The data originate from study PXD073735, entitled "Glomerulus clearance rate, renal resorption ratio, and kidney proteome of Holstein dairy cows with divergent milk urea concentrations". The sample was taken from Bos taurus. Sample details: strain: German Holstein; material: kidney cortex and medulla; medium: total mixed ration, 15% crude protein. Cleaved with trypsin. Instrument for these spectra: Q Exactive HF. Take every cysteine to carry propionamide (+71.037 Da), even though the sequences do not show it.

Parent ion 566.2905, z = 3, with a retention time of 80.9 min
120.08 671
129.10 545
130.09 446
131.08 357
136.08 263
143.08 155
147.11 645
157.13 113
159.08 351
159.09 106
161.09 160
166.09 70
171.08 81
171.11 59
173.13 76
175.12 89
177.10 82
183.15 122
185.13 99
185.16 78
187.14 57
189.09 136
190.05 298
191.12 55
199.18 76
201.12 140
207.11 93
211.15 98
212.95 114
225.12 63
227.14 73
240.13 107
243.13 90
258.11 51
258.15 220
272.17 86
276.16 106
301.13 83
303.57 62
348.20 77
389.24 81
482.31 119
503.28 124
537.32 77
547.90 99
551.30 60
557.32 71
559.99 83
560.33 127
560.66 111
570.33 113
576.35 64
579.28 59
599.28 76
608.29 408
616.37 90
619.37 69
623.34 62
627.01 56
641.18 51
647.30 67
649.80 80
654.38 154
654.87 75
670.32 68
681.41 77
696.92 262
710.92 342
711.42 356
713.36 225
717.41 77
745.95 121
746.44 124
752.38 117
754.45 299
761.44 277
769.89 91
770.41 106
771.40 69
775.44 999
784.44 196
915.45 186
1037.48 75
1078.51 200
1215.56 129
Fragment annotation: y1 +K = 147.11; y2 +E = 276.16; y3 +L = 389.24; y5 +SF = 623.34; y6 +E = 752.38; y7 +Y = 915.45; y8 +Y = 1078.51; y9 +H = 1215.56; y9^2 = 608.29; y11^2 +PL = 713.36; y12^2 +L = 769.89; b2 +SA = 159.08; b5 +LPL = 482.31; y1-18 = 129.10; y1-17 = 130.09; y2-18 = 258.15; y9-18^2 = 599.28; a2 = 131.08; internal PLH = 348.20; imm F = 120.08; imm Y = 136.08
Interpretation: SALPLHYYESFLEK
Estimated probability: 0.99
Formula: C81H117N17O23 | Matched intensity: 40% | Cleavages seen: 10 of 13 | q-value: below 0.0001 | Taxon: Bos taurus | Precursor neutral mass: 1695.850 Da | Stretches of unproven order: S1-A2, P4-L5, S10-F11